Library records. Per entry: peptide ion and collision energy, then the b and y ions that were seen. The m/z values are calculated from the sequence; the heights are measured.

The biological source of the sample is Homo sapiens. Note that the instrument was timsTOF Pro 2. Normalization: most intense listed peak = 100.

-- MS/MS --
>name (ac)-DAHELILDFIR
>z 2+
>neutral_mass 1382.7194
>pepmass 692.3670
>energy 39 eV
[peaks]
Masse 288.203 Int. 83.7 <y2>
Masse 435.271 Int. 86.3 <y3>
Masse 550.298 Int. 63.2 <y4>
Masse 663.382 Int. 76.9 <y5>
Masse 949.463 Int. 49.6 <b8>
Masse 1096.531 Int. 100.0 <b9>
Masse 1209.615 Int. 35.9 <b10>

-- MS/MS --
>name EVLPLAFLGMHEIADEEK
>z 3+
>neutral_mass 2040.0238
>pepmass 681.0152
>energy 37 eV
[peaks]
Masse 229.118 Int. 34.7 <b2>
Masse 276.155 Int. 30.7 <y2>
Masse 485.727 Int. 39.8 <y8 2+>
Masse 520.225 Int. 35.1 <y4>
Masse 551.248 Int. 28.7 <y9 2+>
Masse 552.339 Int. 21.1 <b5>
Masse 579.758 Int. 45.8 <y10 2+>
Masse 591.262 Int. 47.0 <y5>
Masse 623.376 Int. 26.7 <b6>
Masse 636.300 Int. 32.3 <y11 2+>
Masse 704.346 Int. 19.1 <y6>
Masse 709.835 Int. 46.2 <y12 2+>
Masse 745.353 Int. 82.5 <y13 2+>
Masse 801.895 Int. 22.7 <y14 2+>
Masse 833.389 Int. 37.5 <y7>
Masse 850.422 Int. 100.0 <y15 2+>
Masse 906.964 Int. 35.1 <y16 2+>
Masse 970.448 Int. 24.7 <y8>
Masse 1101.488 Int. 23.5 <y9>
Masse 1158.510 Int. 11.2 <y10>
Masse 1271.594 Int. 26.7 <y11>
Masse 1418.662 Int. 16.7 <y12>
Masse 1489.699 Int. 17.5 <y13>
Masse 1602.783 Int. 3.6 <y14>

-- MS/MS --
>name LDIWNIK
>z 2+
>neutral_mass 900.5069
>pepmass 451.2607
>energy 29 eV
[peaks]
Masse 260.197 Int. 27.8 <y2>
Masse 374.240 Int. 24.5 <y3>
Masse 560.319 Int. 39.0 <y4>
Masse 642.325 Int. 29.9 <b5>
Masse 673.403 Int. 54.1 <y5>
Masse 788.430 Int. 100.0 <y6>

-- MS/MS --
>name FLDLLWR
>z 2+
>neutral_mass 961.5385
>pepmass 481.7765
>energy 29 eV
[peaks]
Masse 361.198 Int. 6.5 <y2>
Masse 376.187 Int. 7.1 <b3>
Masse 474.282 Int. 13.5 <y3>
Masse 489.271 Int. 2.3 <b4>
Masse 587.366 Int. 24.0 <y4>
Masse 702.393 Int. 100.0 <y5>
Masse 815.477 Int. 28.0 <y6>

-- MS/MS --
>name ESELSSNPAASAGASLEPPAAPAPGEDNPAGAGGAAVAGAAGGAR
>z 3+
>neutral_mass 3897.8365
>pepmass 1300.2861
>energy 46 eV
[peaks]
Masse 360.199 Int. 7.5 <y4>
Masse 630.332 Int. 85.0 <y8>
Masse 633.273 Int. 87.5 <b6>
Masse 747.316 Int. 50.8 <b7>
Masse 800.437 Int. 38.3 <y10>
Masse 897.430 Int. 100.0 <y22 2+>
Masse 981.475 Int. 90.0 <y24 2+>
Masse 1016.993 Int. 50.8 <y25 2+>
Masse 1101.038 Int. 7.5 <y27 2+>
Masse 1149.565 Int. 69.2 <y28 2+>
Masse 1201.533 Int. 56.7 <b13>
Masse 1214.086 Int. 68.3 <y29 2+>
Masse 1270.628 Int. 44.2 <y30 2+>
Masse 1272.570 Int. 51.7 <b14>
Masse 1472.686 Int. 34.2 <b16>
Masse 1601.729 Int. 42.5 <b17>

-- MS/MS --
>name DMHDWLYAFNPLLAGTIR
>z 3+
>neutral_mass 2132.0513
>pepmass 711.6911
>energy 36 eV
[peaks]
Masse 288.203 Int. 32.2 <y2>
Masse 420.769 Int. 71.0 <y8 2+>
Masse 446.272 Int. 40.8 <y4>
Masse 477.790 Int. 67.1 <y9 2+>
Masse 499.161 Int. 30.9 <b4>
Masse 517.309 Int. 75.0 <y5>
Masse 590.250 Int. 57.9 <b9 2+>
Masse 630.393 Int. 100.0 <y6>
Masse 647.271 Int. 54.6 <b10 2+>
Masse 685.240 Int. 51.3 <b5>
Masse 743.477 Int. 42.8 <y7>
Masse 798.324 Int. 19.7 <b6>
Masse 840.530 Int. 40.8 <y8>
Masse 954.573 Int. 61.9 <y9>
Masse 961.387 Int. 24.3 <b7>
Masse 1032.424 Int. 68.4 <b8>
Masse 1101.641 Int. 29.6 <y10>
Masse 1179.493 Int. 30.3 <b9>
Masse 1293.536 Int. 32.9 <b10>

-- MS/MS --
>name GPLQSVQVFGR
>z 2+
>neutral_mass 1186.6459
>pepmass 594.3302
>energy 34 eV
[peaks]
Masse 232.140 Int. 2.7 <y2>
Masse 268.166 Int. 6.8 <b3>
Masse 379.209 Int. 9.4 <y3>
Masse 396.224 Int. 10.9 <b4>
Masse 478.277 Int. 8.0 <y4>
Masse 483.256 Int. 3.9 <b5>
Masse 582.325 Int. 3.9 <b6>
Masse 606.336 Int. 15.4 <y5>
Masse 705.404 Int. 24.8 <y6>
Masse 710.383 Int. 4.3 <b7>
Masse 792.436 Int. 100.0 <y7>
Masse 809.452 Int. 2.9 <b8>
Masse 920.495 Int. 60.2 <y8>
Masse 956.520 Int. 2.5 <b9>
Masse 1013.541 Int. 2.8 <b10>
Masse 1033.579 Int. 14.4 <y9>

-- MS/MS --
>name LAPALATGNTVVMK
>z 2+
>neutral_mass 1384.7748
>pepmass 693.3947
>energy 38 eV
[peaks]
Masse 282.181 Int. 95.7 <b3>
Masse 353.218 Int. 67.7 <b4>
Masse 377.222 Int. 65.6 <y3>
Masse 466.302 Int. 70.9 <b5>
Masse 537.340 Int. 85.0 <b6>
Masse 577.338 Int. 69.9 <y5>
Masse 638.387 Int. 100.0 <b7>
Masse 691.381 Int. 20.4 <y6>
Masse 748.402 Int. 51.6 <y7>
Masse 849.450 Int. 92.5 <y8>
Masse 920.487 Int. 57.0 <y9>
Masse 1033.571 Int. 48.4 <y10>
Masse 1104.608 Int. 63.4 <y11>
Masse 1201.661 Int. 95.7 <y12>

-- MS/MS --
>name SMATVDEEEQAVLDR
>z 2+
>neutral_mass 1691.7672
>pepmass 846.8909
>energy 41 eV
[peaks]
Masse 290.117 Int. 100.0 <b3>
Masse 290.146 Int. 86.8 <y2>
Masse 573.336 Int. 43.4 <y5>
Masse 605.260 Int. 50.0 <b6>
Masse 701.394 Int. 52.2 <y6>
Masse 830.437 Int. 43.4 <y7>
Masse 959.479 Int. 6.6 <y8>
Masse 1088.522 Int. 39.7 <y9>
Masse 1203.549 Int. 22.8 <y10>
Masse 1290.552 Int. 31.6 <b12>
Masse 1302.617 Int. 44.8 <y11>
Masse 1403.636 Int. 19.8 <b13>
Masse 1403.665 Int. 6.6 <y12>

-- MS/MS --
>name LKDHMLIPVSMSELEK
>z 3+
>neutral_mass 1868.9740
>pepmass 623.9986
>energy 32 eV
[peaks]
Masse 276.155 Int. 13.2 <y2>
Masse 313.160 Int. 18.9 <b5 2+>
Masse 357.213 Int. 17.9 <b3>
Masse 368.681 Int. 11.5 <y6 2+>
Masse 369.702 Int. 20.7 <b6 2+>
Masse 389.239 Int. 9.5 <y3>
Masse 412.197 Int. 9.4 <y7 2+>
Masse 426.244 Int. 18.8 <b7 2+>
Masse 474.770 Int. 14.3 <b8 2+>
Masse 494.272 Int. 12.9 <b4>
Masse 510.258 Int. 12.2 <y9 2+>
Masse 518.282 Int. 8.5 <y4>
Masse 524.305 Int. 13.7 <b9 2+>
Masse 566.800 Int. 8.6 <y10 2+>
Masse 567.821 Int. 10.0 <b10 2+>
Masse 605.314 Int. 18.0 <y5>
Masse 625.313 Int. 20.7 <b5>
Masse 736.355 Int. 29.3 <y6>
Masse 738.397 Int. 44.1 <b6>
Masse 741.378 Int. 7.3 <b13 2+>
Masse 797.920 Int. 7.4 <b14 2+>
Masse 814.905 Int. 10.4 <y14 2+>
Masse 823.387 Int. 95.8 <y7>
Masse 851.481 Int. 100.0 <b7>
Masse 878.952 Int. 11.2 <y15 2+>
Masse 922.455 Int. 21.6 <y8>
Masse 948.534 Int. 5.1 <b8>
Masse 1019.508 Int. 42.0 <y9>
Masse 1047.602 Int. 5.6 <b9>
Masse 1132.592 Int. 8.1 <y10>
Masse 1134.634 Int. 7.1 <b10>
Masse 1245.676 Int. 2.8 <y11>

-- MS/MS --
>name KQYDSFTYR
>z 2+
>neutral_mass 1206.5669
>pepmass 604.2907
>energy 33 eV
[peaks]
Masse 338.182 Int. 37.7 <y2>
Masse 420.224 Int. 26.1 <b3>
Masse 535.251 Int. 40.7 <b4>
Masse 586.298 Int. 42.2 <y4>
Masse 673.330 Int. 16.6 <y5>
Masse 769.352 Int. 28.6 <b6>
Masse 788.357 Int. 26.6 <y6>
Masse 951.421 Int. 69.9 <y7>
Masse 1079.479 Int. 100.0 <y8>

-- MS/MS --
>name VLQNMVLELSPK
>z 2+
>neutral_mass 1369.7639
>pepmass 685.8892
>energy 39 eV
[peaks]
Masse 331.198 Int. 56.2 <y3>
Masse 573.324 Int. 46.5 <y5>
Masse 686.408 Int. 100.0 <y6>
Masse 785.477 Int. 62.5 <y7>
Masse 916.517 Int. 42.4 <y8>
Masse 1030.560 Int. 25.0 <y9>
Masse 1158.619 Int. 70.1 <y10>

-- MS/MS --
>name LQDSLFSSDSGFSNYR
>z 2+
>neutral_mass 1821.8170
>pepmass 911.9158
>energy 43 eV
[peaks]
Masse 242.150 Int. 32.3 <b2>
Masse 338.182 Int. 57.1 <y2>
Masse 357.177 Int. 61.2 <b3>
Masse 444.209 Int. 55.9 <b4>
Masse 452.225 Int. 31.8 <y3>
Masse 539.257 Int. 26.5 <y4>
Masse 557.293 Int. 20.0 <b5>
Masse 686.326 Int. 41.2 <y5>
Masse 704.361 Int. 54.7 <b6>
Masse 743.347 Int. 51.2 <y6>
Masse 791.393 Int. 12.4 <b7>
Masse 830.379 Int. 37.1 <y7>
Masse 878.425 Int. 35.9 <b8>
Masse 945.406 Int. 54.1 <y8>
Masse 993.452 Int. 11.8 <b9>
Masse 1032.438 Int. 72.9 <y9>
Masse 1080.484 Int. 5.3 <b10>
Masse 1119.470 Int. 100.0 <y10>
Masse 1137.506 Int. 25.3 <b11>
Masse 1266.539 Int. 44.7 <y11>
Masse 1284.574 Int. 22.4 <b12>
Masse 1379.623 Int. 53.5 <y12>
Masse 1466.655 Int. 5.9 <y13>
Masse 1581.682 Int. 11.2 <y14>